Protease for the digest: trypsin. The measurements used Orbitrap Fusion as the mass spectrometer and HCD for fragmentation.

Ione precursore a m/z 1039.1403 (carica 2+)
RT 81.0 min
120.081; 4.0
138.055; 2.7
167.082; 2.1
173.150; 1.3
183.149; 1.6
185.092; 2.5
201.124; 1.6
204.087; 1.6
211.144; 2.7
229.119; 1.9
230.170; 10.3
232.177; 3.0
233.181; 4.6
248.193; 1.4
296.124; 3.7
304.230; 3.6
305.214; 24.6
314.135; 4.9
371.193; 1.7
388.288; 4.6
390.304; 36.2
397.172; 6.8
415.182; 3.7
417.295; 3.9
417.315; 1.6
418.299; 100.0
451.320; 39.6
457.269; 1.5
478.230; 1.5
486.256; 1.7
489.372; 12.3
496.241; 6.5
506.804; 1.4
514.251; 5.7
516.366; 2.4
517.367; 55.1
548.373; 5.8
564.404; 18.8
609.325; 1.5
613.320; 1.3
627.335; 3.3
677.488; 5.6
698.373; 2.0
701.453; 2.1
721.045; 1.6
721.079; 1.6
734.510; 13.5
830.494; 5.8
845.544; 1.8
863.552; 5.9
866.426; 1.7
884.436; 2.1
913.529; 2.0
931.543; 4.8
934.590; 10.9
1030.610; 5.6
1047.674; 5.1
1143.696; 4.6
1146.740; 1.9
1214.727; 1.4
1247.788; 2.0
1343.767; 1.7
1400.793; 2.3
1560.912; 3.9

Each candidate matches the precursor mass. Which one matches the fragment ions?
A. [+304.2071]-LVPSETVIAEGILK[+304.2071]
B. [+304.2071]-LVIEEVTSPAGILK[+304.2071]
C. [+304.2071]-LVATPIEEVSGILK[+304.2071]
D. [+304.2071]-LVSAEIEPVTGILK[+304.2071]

Answer: A

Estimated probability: 0.99
Marked peaks:
* 167.082 = internal-PS-H2O
* 185.092 = internal-PS
* 201.124 = internal-TV
* 296.124 = internal-PSE-H2O
* 305.214 = intact tag
* 314.135 = internal-PSE
* 371.193 = internal-IAEG
* 390.304 = a1
* 415.182 = internal-PSET
* 418.299 = b1
* 451.320 = y1
* 489.372 = a2
* 514.251 = internal-PSETV
* 517.367 = b2
* 564.404 = y2
* 627.335 = internal-PSETVI
* 677.488 = y3
* 701.453 = b4
* 734.510 = y4
* 830.494 = b5
* 845.544 = y5-H2O
* 863.552 = y5
* 913.529 = b6-H2O
* 931.543 = b6
* 934.590 = y6
* 1030.610 = b7
* 1047.674 = y7
* 1143.696 = b8
* 1146.740 = y8
* 1214.727 = b9
* 1247.788 = y9
* 1343.767 = b10
* 1400.793 = b11
* 1560.912 = y12